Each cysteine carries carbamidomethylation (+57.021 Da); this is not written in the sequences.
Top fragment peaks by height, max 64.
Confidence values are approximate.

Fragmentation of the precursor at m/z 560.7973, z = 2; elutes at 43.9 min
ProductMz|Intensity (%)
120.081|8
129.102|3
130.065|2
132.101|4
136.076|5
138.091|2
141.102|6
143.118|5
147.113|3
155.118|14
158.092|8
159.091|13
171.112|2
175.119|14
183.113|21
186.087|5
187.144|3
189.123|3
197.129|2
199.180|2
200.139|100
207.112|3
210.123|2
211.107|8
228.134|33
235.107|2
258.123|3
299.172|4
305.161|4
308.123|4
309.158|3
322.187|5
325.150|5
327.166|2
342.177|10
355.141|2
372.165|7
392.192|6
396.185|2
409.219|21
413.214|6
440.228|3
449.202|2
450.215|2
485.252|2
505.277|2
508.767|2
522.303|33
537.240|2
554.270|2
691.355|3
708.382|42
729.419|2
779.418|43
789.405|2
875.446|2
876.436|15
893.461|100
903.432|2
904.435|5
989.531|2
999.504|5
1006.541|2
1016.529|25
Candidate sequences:
* NLNAWLSFR (almost certain, 99%)
Modifications: none; Monoisotopic mass: 1119.5825 Da; Intensity explained: 78%; Backbone bonds with an ion: 8 of 8; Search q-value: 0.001; Observed mass: 1119.580 Da; Order not fixed by the main ion series: none
Fragment annotation: 200.14 is a(2), 893.46 is y(7), 779.42 is y(6), 708.38 is y(5), 522.30 is y(4), 228.13 is b(2), 409.22 is y(3), 876.44 is y(7)-NH3, 175.12 is y(1), 159.09 is immonium W, 342.18 is b(3), 158.09 is y(1)-NH3, 120.08 is immonium F, 211.11 is b(2)-NH3, 372.17 is int. NAW, 413.21 is b(4), 392.19 is y(3)-NH3, 322.19 is y(2), 186.09 is int. NA, 325.15 is b(3)-NH3, 305.16 is y(2)-NH3, 299.17 is int. LNA, 691.36 is y(5)-NH3, 258.12 is int. AW, 207.11 is int. SF-CO, 235.11 is int. SF, 505.28 is y(4)-NH3, 210.12 is b(2)-H2O, 875.45 is y(7)-H2O, 1006.54 is y(8), 396.19 is b(4)-NH3, 485.25 is int. LNAW

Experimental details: The protease here was trypsin. Spectra were acquired by HCD fragmentation; the instrument was Q Exactive HF.